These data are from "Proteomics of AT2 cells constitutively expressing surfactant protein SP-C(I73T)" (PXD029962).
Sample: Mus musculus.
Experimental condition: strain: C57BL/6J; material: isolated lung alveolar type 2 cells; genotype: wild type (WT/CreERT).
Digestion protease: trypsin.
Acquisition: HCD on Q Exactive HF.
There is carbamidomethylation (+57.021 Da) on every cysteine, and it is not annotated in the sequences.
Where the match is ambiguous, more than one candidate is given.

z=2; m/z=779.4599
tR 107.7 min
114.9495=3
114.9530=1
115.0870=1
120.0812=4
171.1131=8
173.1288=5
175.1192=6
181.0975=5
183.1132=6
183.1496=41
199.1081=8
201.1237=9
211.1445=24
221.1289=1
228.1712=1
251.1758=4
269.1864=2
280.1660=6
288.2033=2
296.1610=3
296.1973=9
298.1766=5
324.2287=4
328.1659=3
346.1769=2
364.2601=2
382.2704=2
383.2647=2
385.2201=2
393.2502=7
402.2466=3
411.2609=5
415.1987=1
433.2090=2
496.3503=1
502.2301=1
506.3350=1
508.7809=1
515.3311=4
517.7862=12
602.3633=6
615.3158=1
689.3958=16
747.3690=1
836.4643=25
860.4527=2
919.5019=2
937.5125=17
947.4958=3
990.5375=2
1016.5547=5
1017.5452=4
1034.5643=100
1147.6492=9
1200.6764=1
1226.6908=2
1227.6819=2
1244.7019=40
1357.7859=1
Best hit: ISLPLPTFSSLNLR
Certainty: 0.99
Modified residues: none | Calculated mass: 1556.8926 Da | Precursor mass error: +8.1 ppm | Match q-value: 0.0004 | Source protein: Vimentin (Vim, P20152) | Protein positions: 411-424 | Precursor neutral mass: 1556.905 Da
Peak labels: 175.1192 y1 +R, 288.2033 y2 +L, 402.2466 y3 +N, 515.3311 y4 +L, 602.3633 y5 +S, 689.3958 y6 +S, 836.4643 y7 +F, 937.5125 y8 +T, 1034.5643 y9 +P, 517.7862 y9++, 1147.6492 y10 +L, 1244.7019 y11 +P, 1357.7859 y12 +L, 201.1237 b2 +IS, 411.2609 b4 +LP, 385.2201 y3-NH3, 919.5019 y8-H2O, 1016.5547 y9-H2O, 1017.5452 y9-NH3, 508.7809 y9-H2O++, 1226.6908 y11-H2O, 1227.6819 y11-NH3, 183.1132 b2-H2O, 296.1973 b3-H2O, 393.2502 b4-H2O, 506.3350 b5-H2O, 173.1288 a2, 383.2647 a4, 171.1131 internal PT-CO, 181.0975 internal PT-H2O, 183.1496 internal LP-CO, 199.1081 internal PT, 211.1445 internal LP, 280.1660 internal SLP-H2O, 298.1766 internal SLP, 324.2287 internal LPL, 328.1659 internal PTF-H2O, 346.1769 internal PTF, 433.2090 internal PTFS, 120.0812 imm(F)